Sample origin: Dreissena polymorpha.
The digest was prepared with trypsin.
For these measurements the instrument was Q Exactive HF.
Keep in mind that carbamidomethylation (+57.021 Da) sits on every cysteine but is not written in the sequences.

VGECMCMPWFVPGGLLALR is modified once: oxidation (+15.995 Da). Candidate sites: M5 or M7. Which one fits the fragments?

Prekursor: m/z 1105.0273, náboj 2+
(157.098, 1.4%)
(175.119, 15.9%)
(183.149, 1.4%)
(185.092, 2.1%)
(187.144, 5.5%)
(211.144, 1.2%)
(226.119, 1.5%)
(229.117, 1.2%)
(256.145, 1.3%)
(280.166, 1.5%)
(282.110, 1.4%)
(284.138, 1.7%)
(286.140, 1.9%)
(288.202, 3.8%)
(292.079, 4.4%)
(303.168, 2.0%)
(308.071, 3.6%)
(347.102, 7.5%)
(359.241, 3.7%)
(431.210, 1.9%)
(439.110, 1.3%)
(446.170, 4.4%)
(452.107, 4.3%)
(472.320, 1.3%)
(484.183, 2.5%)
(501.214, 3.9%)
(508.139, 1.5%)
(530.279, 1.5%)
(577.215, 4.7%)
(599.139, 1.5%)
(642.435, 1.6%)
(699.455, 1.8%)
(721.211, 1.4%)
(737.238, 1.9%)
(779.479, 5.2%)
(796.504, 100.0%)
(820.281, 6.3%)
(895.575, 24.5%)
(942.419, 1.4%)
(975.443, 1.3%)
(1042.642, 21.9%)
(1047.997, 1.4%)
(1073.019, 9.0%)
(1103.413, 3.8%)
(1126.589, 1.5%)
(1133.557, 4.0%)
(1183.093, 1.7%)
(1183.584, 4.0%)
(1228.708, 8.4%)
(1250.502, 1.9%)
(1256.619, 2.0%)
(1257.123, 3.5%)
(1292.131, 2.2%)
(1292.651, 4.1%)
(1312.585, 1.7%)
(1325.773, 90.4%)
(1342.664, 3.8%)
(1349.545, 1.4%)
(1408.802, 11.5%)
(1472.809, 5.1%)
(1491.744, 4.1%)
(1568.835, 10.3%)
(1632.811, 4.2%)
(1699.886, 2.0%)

The modification must be on M7, not on M5, to fit b5 at 577.215, b6 at 737.238 and y13 at 1472.809. Result: site M7, VGECMCM[+15.9949]PWFVPGGLLALR.

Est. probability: 99%
Identified fragments: 175.119 (y1), 288.202 (y2), 359.241 (y3), 472.320 (y4), 642.435 (y6), 699.455 (y7), 796.504 (y8), 895.575 (y9), 1042.642 (y10), 1228.708 (y11), 1325.773 (y12), 1472.809 (y13), 157.098 (b2), 286.140 (b3), 446.170 (b4), 577.215 (b5), 737.238 (b6), 779.479 (y8-NH3), 1408.802 (y13-CH4SO), 1568.835 (y14-CH4SO), 1699.886 (y15-CH4SO), 820.281 (b7-CH4SO), 1103.413 (b9-CH4SO), 1349.545 (b11-CH4SO), 1073.019 (parent-CH4SO++), 256.145 (int. PW-CO), 284.138 (int. PW), 292.079 (int. CM), 308.071 (int. CM[+15.9949]), 347.102 (int. GEC), 431.210 (int. PWF), 452.107 (int. CMC), 530.279 (int. PWFV)